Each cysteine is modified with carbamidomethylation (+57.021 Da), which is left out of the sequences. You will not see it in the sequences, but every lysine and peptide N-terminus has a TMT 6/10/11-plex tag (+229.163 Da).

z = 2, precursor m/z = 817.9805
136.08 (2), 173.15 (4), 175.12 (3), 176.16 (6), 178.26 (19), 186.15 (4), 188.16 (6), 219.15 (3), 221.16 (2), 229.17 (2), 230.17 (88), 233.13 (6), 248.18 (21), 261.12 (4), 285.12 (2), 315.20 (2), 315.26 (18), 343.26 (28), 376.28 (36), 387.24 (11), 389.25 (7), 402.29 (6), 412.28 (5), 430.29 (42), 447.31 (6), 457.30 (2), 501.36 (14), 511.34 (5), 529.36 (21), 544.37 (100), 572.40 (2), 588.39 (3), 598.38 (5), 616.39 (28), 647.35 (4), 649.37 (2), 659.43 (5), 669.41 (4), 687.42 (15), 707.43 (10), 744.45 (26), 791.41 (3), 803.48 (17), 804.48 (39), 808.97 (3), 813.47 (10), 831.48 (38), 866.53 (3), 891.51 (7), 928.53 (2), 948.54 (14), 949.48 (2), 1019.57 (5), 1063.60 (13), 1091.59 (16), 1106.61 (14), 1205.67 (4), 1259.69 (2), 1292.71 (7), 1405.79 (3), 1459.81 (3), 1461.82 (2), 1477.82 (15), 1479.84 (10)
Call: LSVSAGSPYPAK
Reliability: very strong
Close rivals: none
Modifications: only the fixed ones | Molecular formula: C69[13C]8H125N15[15N]2O21 | Calculated mass: 1633.9445 Da | Share of listed intensity explained: 83% | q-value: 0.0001 | Order taken from the database: none
Peaks accounted for: 376.28 = y_1, 447.31 = y_2, 544.37 = y_3, 707.43 = y_4, 804.48 = y_5, 891.51 = y_6, 948.54 = y_7, 1019.57 = y_8, 1106.61 = y_9, 1205.67 = y_10, 1292.71 = y_11, 343.26 = b_1, 430.29 = b_2, 529.36 = b_3, 616.39 = b_4, 687.42 = b_5, 744.45 = b_6, 831.48 = b_7, 928.53 = b_8, 1091.59 = b_9, 1259.69 = b_11, 412.28 = b_2-H2O, 511.34 = b_3-H2O, 598.38 = b_4-H2O, 669.41 = b_5-H2O, 813.47 = b_7-H2O, 315.26 = a_1, 402.29 = a_2, 501.36 = a_3, 588.39 = a_4, 659.43 = a_5, 803.48 = a_7, 1063.60 = a_9, 808.97 = precursor-H2O²⁺, 233.13 = internal-PY-CO, 261.12 = internal-PY, 136.08 = Imm-Y, 230.17 = tag ion

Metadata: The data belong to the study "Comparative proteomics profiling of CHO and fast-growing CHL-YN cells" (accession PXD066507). This one is from Cricetulus griseus. Conditions of this sample: tmt channels: CHO-K1-IgG cells, CHL-YN-IgG cells, lung tissue (triplicates); fraction: 24. Peptides were produced with trypsin as the protease. Acquisition details: instrument Orbitrap Fusion Lumos, fragmentation HCD.